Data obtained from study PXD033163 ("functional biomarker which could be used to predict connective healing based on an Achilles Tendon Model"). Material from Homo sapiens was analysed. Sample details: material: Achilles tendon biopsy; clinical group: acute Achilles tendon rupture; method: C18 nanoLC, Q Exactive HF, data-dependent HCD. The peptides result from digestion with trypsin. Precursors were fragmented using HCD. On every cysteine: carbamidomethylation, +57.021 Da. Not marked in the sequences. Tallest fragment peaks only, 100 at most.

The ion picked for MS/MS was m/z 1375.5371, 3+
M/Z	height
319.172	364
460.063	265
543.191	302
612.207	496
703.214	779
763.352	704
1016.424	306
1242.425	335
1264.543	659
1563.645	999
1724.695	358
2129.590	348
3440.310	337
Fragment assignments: 319.17 y3 | 543.19 b5 | 703.21 b6 | 763.35 y7 | 1242.43 b10 | 1264.54 y11 | 1563.65 y14
Candidate peptides:
  CVDGQ[-17.0265]CICHEGFTGLDCGQHSCPSDCNNLGQCVSGR | long shot, 35%
Observed mass: 4123.589 Da